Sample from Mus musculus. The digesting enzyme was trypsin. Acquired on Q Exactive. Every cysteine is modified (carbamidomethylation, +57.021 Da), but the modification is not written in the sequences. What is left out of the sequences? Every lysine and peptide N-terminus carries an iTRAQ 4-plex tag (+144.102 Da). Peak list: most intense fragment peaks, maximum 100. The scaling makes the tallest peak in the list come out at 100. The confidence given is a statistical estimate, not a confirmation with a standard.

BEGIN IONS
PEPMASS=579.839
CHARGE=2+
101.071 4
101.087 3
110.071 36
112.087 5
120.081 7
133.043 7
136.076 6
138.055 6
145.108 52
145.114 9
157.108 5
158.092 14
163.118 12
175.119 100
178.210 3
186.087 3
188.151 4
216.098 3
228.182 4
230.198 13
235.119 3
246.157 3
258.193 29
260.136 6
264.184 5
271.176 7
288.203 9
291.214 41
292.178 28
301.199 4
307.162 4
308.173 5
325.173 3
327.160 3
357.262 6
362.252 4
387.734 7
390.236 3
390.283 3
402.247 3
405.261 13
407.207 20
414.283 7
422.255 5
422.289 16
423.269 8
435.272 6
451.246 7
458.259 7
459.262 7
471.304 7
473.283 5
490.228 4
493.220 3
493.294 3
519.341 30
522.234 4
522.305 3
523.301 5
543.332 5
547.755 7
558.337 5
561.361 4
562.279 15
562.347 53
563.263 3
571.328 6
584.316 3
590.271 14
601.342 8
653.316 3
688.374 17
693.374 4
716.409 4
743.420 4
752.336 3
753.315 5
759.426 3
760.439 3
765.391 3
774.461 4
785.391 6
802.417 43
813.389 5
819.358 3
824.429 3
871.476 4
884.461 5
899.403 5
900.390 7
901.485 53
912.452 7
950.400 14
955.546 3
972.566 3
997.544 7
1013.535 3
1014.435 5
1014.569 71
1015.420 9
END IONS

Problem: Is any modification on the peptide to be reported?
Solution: No modifications to list.

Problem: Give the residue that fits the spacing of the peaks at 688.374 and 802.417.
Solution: The observed gap, 114.043, agrees with the residue mass of asparagine (N), 114.043.

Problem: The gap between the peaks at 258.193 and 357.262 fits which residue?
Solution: Gap: 99.069 | Match: valine (V) | Residue mass: 99.068

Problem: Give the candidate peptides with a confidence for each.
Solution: LVNSQGQLR
Estimated confidence: 0.99

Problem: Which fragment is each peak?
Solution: 101.071 imm(Q), 112.087 imm(R-NH3), 145.108 whole tag, 157.108 y1-H2O, 158.092 y1-NH3, 175.119 y1, 230.198 a1, 258.193 b1, 271.176 y2-NH3, 288.203 y2, 357.262 b2, 451.246 y8²⁺, 471.304 b3, 473.283 y4, 558.337 b4, 571.328 p-NH3²⁺, 584.316 y5-NH3, 601.342 y5, 688.374 y6, 743.420 b6, 785.391 y7-NH3, 802.417 y7, 871.476 b7, 884.461 y8-NH3, 901.485 y8

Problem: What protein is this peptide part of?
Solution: Haloacid dehalogenase-like hydrolase domain-containing 5 (Hdhd5, Q91WM2), residues 74 to 82.

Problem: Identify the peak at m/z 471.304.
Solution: m/z 471.304, ion b3, the first 3 residues (LVN), charge 1+.